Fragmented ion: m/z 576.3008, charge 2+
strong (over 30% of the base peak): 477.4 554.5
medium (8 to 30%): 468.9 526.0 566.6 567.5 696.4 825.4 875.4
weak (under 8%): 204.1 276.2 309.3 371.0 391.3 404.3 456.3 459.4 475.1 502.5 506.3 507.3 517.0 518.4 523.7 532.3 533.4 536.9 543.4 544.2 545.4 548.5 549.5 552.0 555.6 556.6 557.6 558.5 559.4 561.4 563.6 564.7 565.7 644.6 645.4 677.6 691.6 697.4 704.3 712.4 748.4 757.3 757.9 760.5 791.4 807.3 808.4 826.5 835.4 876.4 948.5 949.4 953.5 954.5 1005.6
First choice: TPKEYESLGK
How sure: secure
Molecular formula: C51H82N12O18; Mass error: +0.0 ppm; Intensity explained: 39%; Cleavages seen: 7 of 9; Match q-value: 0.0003; Measured neutral mass: 1150.587 Da; Order taken from the database: Y5-E6, G9-K10
Fragment annotation: 204.1 y2, 404.3 y4, 477.4 y8 2+, 526.0 y9 2+, 567.5 precursor-H2O 2+, 696.4 y6, 697.4 y6 13C, 748.4 b6, 825.4 y7, 826.5 y7 13C, 835.4 b7, 948.5 b8, 949.4 b8 13C, 953.5 y8, 954.5 y8 13C

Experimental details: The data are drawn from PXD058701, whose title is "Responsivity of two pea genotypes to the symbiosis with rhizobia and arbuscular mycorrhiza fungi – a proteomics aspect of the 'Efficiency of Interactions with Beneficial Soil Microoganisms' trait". Species sampled: Lathyrus oleraceus. Peptides were generated by digestion with trypsin. Instrument: LTQ Orbitrap (fragmentation by CID). Fragment m/z values are accurate only to about 0.5.